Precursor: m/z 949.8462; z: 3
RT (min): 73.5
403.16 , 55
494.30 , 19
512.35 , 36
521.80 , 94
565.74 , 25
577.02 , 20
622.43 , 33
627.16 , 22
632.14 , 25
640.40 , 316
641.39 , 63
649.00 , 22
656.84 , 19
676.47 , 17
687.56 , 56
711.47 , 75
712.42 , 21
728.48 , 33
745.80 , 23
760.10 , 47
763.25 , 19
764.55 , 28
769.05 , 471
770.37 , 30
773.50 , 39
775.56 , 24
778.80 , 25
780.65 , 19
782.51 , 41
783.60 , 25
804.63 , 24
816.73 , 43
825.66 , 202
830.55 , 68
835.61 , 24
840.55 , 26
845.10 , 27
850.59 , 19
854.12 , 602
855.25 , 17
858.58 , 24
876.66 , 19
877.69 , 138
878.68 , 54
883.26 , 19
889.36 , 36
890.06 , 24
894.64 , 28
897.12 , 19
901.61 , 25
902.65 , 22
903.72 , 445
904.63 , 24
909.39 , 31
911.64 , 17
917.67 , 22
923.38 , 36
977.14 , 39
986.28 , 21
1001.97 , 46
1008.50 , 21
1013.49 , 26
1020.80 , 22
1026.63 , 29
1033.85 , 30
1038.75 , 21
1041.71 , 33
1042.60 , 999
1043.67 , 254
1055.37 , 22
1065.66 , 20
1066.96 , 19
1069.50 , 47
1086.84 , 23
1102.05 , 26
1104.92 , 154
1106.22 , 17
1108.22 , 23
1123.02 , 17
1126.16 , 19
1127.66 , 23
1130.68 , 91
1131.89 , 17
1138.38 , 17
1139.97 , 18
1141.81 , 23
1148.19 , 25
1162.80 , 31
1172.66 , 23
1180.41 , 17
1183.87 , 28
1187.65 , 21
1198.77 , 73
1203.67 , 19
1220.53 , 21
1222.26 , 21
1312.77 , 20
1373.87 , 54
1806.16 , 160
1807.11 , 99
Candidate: [Formyl]-VPLPSEILGPVDQYLGVPYAAPPIGEK (prob. 60%); alternatively VPLPS[Formyl]EILGPVDQYLGVPYAAPPIGEK (prob. 10%)
Too few site-determining ions to place the modification firmly.
Interpreted peaks under the best match:
m/z 521.80: y10 2+
m/z 622.43: y6-H2O
m/z 640.40: y6
m/z 641.39: y6 iso1
m/z 687.56: b13 2+
m/z 711.47: y7
m/z 712.42: y7 iso1
m/z 769.05: b14 2+
m/z 782.51: y8
m/z 783.60: y8 iso1
m/z 825.66: b15 2+
m/z 854.12: b16 2+
m/z 877.69: b8
m/z 878.68: b8 iso1
m/z 903.72: b17 2+
m/z 986.28: y19 2+
m/z 1042.60: y10
m/z 1043.67: y10 iso1
m/z 1104.92: b21 2+
m/z 1130.68: b11
m/z 1141.81: y11
m/z 1198.77: y12
m/z 1373.87: b13
m/z 1806.16: b17
m/z 1807.11: b17 iso1

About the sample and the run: Organisms in this study: Mus musculus and Rattus norvegicus. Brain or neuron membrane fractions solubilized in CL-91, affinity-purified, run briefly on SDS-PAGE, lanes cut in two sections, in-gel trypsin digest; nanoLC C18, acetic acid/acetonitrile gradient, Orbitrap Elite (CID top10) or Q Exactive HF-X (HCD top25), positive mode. Sample details: material: brain membrane fraction; treatment: affinity purification with anti-NLGN3; method: Orbitrap Elite, CID top10. Protein digestion was performed with trypsin. MS/MS fragmentation: CID. Fragment m/z values are accurate only to about 0.5.